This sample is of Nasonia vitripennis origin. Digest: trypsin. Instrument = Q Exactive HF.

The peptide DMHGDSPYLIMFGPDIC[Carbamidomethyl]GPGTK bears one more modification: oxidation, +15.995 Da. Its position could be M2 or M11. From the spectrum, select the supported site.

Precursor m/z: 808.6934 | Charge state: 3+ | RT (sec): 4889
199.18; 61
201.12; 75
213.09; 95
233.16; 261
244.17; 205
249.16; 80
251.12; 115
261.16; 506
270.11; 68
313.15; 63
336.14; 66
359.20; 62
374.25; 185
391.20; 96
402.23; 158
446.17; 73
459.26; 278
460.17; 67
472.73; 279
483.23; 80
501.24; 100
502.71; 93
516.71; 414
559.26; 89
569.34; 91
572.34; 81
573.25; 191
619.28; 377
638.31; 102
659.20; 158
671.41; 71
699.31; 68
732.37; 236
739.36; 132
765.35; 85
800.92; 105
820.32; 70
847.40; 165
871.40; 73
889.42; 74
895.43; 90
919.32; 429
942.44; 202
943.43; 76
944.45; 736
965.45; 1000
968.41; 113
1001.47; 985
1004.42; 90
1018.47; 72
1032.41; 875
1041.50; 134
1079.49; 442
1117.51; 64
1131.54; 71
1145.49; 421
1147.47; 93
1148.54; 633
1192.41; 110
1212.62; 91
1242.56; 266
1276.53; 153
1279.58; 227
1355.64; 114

The modification is assigned to M2: DM[Oxidation]HGDSPYLIMFGPDIC[Carbamidomethyl]GPGTK. The signal assigned to b8+ at 919.32, b9+ at 1032.41 and b10+ at 1145.49 is compatible with M2 and not with M11.

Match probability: 99%
Interpreted peaks:
1001.47 → y10+
1032.41 → b9+
944.45 → y9+
1148.54 → y11+
919.32 → b8+
1145.49 → b10+
516.71 → b9++
619.28 → y6+
472.73 → y9++
459.26 → y5+
732.37 → y7+
1279.58 → y12+
573.25 → b10++
847.40 → y8+
659.20 → b6+
402.23 → y4+
1276.53 → b11+
968.41 → b9-CH4SO+
501.24 → y10++
213.09 → int PD
270.11 → int GPD
460.17 → b8++
336.14 → int MFG
Further peaks fit a co-eluting peptide: LFLYNPETGAFMGR (2+), giving b2+ 261.16, b3+ 374.25, y6+ 638.31, y7+ 739.36, y9+ 965.45, y10+ 1079.49, y11+ 1242.56, y12+ 1355.64